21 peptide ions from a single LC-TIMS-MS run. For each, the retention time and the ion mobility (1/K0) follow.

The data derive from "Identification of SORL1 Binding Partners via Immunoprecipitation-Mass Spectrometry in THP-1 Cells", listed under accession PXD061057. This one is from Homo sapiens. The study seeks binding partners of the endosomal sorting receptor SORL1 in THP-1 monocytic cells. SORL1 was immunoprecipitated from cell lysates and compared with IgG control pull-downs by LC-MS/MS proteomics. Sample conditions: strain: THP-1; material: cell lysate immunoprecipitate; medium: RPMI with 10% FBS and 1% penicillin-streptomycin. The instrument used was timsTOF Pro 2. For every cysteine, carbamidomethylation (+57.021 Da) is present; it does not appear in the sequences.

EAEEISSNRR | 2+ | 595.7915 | 9.6 min | 0.854
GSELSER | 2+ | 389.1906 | 5.4 min | 0.724
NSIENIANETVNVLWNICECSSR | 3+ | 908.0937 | 67.8 min | 0.961
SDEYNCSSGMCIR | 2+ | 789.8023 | 28.1 min | 0.986
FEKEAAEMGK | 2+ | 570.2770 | 14.6 min | 0.863
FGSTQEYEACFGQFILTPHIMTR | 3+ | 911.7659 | 64.5 min | 1.074
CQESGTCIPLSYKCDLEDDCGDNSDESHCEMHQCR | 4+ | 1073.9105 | 37.0 min | 1.033
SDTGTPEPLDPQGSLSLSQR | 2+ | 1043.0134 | 46.1 min | 1.135
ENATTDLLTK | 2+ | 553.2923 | 29.2 min | 0.858
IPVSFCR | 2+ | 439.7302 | 30.7 min | 0.776
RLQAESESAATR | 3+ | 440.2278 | 12.0 min | 0.754
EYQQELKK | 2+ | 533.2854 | 11.6 min | 0.850
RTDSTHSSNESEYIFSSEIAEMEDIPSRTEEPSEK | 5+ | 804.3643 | 55.4 min | 0.954
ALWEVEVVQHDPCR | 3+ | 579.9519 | 44.4 min | 0.824
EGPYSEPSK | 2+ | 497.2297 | 14.4 min | 0.816
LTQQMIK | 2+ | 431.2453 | 19.3 min | 0.787
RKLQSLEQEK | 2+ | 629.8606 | 10.8 min | 0.904
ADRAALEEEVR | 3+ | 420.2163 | 20.7 min | 0.737
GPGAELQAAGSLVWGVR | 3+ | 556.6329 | 58.7 min | 0.861
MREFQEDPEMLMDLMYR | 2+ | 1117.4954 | 64.2 min | 1.238
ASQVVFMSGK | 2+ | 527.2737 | 28.9 min | 0.825